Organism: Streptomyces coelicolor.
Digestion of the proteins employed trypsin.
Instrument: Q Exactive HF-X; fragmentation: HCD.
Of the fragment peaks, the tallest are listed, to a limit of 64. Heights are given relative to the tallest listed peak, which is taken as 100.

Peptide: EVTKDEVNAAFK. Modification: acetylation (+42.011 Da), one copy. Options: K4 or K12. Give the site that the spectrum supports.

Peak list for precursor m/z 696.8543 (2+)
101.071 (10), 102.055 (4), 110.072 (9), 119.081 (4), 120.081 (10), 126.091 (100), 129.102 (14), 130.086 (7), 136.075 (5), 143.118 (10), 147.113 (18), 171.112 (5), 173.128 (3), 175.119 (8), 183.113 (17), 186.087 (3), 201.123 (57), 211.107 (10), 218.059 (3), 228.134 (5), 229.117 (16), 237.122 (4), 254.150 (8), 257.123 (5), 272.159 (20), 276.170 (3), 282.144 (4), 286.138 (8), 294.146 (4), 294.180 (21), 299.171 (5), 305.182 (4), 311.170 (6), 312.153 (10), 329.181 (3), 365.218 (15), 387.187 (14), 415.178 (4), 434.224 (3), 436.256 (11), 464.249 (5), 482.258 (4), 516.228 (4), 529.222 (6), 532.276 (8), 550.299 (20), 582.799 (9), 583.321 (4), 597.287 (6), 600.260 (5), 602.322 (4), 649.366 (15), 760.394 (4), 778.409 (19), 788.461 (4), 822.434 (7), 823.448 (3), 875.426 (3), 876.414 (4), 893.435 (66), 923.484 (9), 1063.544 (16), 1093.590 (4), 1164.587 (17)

With the modification at K4, the peptide reads EVTK[Acetyl]DEVNAAFK. With the modification on K4 there is a fit to y2 at 294.180, y5 at 550.299 and y8 at 893.435; with it on K12 there is not.

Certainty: near certain, 99%
Fragment ions:
a1	102.055
F immonium	120.081
K(ac)-NH3 immonium	126.091
y1-H2O	129.102
y1-NH3	130.086
K(ac) immonium	143.118
y1	147.113
internal NA	186.087
a2	201.123
b2-H2O	211.107
b2	229.117
internal TK[Acetyl]-H2O	254.150
internal NAA	257.123
internal TK[Acetyl]	272.159
y2-H2O	276.170
internal K[Acetyl]D	286.138
y2	294.180
b3-H2O	312.153
y3	365.218
internal TK[Acetyl]D	387.187
y4	436.256
b4-H2O	482.258
internal TK[Acetyl]DE	516.228
y9++	532.276
y5	550.299
y10++	582.799
b5-H2O	597.287
y6	649.366
y7-H2O	760.394
y7	778.409
y8-H2O	875.426
y8-NH3	876.414
y8	893.435
y9	1063.544
y10	1164.587